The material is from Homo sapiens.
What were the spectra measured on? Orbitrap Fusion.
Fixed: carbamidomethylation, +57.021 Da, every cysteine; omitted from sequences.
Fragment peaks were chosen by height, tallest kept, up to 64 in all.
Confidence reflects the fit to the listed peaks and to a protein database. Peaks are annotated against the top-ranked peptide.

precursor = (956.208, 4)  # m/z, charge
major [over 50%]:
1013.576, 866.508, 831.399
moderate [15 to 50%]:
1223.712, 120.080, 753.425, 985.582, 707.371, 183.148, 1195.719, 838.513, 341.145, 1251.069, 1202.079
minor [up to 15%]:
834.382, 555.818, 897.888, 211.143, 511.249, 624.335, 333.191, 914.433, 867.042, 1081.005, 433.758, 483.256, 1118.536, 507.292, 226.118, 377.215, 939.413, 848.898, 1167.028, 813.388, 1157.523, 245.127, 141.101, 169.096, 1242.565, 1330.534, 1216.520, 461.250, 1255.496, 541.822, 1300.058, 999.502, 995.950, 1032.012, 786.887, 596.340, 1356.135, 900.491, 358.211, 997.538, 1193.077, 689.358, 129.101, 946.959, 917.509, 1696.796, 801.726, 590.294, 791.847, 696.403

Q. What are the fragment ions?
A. 333.19: y2 | 461.25: y3 | 590.29: y4 | 831.40: y7 | 1255.50: y11 | 791.85: y14²⁺ | 897.89: y16²⁺ | 1300.06: y24²⁺ | 867.04: y24³⁺ | 696.40: b6 | 753.43: b7 | 377.22: b7²⁺ | 866.51: b8 | 433.76: b8²⁺ | 1013.58: b9 | 507.29: b9²⁺ | 555.82: b10²⁺ | 1223.71: b11 | 129.10: y1-H2O | 813.39: y7-H2O | 914.43: y8-H3PO4 | 1157.52: y11-H3PO4 | 1696.80: y16-H3PO4 | 848.90: y16-H3PO4²⁺ | 939.41: y17-H3PO4²⁺ | 995.95: y18-H3PO4²⁺ | 1081.01: y20-H3PO4²⁺ | 1167.03: y22-H3PO4²⁺ | 1251.07: y24-H3PO4²⁺ | 1356.14: y26-H3PO4²⁺ | 838.51: a8 | 985.58: a9 | 1195.72: a11 | 141.10: int. PA-CO | 169.10: int. PA | 183.15: int. PI-CO | 211.14: int. PI | 226.12: int. PAG | 245.13: int. FP | 341.15: int. PAGD | 358.21: int. IFP | 511.25: int. PAGDGL | 120.08: Imm-F

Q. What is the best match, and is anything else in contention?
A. ERPISLGIFPLPAGDGLLT(ph)PDAQKGGET(ph)PGSEQWK [near certain, 98%]

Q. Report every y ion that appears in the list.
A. y2, y3, y4, y7, y11, y14, y16 and y24.

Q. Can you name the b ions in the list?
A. b6, b7, b8, b9, b10 and b11.